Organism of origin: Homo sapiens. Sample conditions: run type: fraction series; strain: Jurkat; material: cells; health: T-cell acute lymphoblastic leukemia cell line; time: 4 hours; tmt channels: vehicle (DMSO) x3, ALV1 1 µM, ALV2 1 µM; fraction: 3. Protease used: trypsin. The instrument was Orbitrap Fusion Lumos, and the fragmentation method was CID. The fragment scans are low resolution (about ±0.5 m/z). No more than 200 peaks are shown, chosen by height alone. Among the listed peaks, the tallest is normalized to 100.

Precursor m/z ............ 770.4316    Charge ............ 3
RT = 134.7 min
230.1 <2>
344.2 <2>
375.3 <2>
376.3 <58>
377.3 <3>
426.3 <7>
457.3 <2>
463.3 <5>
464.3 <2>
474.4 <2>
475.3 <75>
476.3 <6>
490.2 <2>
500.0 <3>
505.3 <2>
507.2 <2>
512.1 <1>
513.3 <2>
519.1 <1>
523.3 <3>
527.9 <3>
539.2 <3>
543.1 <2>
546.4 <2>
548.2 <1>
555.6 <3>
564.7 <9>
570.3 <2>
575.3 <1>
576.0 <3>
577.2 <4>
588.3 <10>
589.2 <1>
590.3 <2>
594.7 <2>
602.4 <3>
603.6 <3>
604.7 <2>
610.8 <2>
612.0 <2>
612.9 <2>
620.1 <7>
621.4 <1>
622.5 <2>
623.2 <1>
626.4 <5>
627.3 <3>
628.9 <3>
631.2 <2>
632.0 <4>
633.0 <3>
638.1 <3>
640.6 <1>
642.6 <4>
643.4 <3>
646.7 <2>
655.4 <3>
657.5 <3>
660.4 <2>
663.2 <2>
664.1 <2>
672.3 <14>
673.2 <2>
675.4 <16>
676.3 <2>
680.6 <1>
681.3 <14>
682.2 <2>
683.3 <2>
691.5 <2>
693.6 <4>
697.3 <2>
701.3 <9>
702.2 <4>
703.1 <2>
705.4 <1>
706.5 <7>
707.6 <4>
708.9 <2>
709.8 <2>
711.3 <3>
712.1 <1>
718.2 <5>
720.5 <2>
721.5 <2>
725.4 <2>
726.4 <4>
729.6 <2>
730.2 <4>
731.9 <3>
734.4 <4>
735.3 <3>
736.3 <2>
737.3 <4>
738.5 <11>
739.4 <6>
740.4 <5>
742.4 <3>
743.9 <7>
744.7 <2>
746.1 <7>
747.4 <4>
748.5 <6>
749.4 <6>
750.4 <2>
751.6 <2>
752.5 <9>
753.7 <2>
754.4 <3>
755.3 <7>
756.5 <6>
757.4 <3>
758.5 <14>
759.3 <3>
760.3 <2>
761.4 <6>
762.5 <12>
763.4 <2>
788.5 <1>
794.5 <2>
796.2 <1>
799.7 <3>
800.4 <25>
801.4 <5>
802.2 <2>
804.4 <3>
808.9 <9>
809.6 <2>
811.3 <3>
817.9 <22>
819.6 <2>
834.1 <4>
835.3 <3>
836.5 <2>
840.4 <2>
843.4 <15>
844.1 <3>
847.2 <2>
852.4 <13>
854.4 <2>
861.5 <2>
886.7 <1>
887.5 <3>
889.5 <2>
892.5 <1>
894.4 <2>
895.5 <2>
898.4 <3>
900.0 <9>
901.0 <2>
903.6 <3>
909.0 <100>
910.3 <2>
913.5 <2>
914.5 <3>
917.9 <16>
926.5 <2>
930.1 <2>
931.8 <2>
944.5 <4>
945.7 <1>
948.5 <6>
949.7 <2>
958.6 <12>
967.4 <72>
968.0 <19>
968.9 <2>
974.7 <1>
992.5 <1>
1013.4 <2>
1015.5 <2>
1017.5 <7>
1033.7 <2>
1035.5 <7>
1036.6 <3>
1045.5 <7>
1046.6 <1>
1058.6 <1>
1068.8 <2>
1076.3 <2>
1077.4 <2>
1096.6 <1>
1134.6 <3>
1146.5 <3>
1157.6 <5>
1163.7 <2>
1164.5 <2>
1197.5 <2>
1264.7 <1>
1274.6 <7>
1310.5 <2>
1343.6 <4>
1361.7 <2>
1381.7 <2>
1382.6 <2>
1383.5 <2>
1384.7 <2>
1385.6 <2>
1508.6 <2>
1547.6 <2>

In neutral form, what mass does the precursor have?
The m/z less the proton mass (1.00728), all multiplied by 3, is 2308.273 Da.

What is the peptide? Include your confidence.
(tmt)-PVSSTVSGTTQSWSSLVK(tmt)
ID confidence: confident
Alternative assignments: -

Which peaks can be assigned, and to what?
909.0 b16-H2O++ | 475.3 y2 | 967.4 b17++ | 376.3 y1 | 800.4 b6 | 817.9 b14++ | 675.4 y4 | 917.9 b16++ | 681.3 b12++ | 672.3 b12-H2O++ | 852.4 b15-H2O++ | 762.5 y5 | 958.6 b17-H2O++ | 588.3 y3 | 701.3 b5 | 564.7 b10-H2O++ | 808.9 b14-H2O++ | 426.3 b2 | 1274.6 b11 | 755.3 y12++ | 1035.5 y7 | 1045.5 b9 | 476.3 y2 M+1 | 948.5 y6 | 801.4 b6 M+1 | 702.2 b5 M+1 | 944.5 b8 | 887.5 b7 | 1036.6 y7 M+1 | 1146.5 b10 | 377.3 y1 M+1 | 676.3 y4 M+1 | 949.7 y6 M+1 | 457.3 y2-H2O | 1163.7 y8 | 1361.7 b12 | 763.4 y5 M+1 | 945.7 b8 M+1 | 1046.6 b9 M+1 | 589.2 y3 M+1

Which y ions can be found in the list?
y1, y2, y3, y4, y5, y6, y7, y8 and y12.

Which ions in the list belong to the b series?
b2, b5, b6, b7, b8, b9, b10, b11, b12, b14, b16 and b17.

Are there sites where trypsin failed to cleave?
No, none.

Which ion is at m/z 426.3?
The m/z 426.3 peak is b2, meaning the first 2 residues (PV), charge 1+.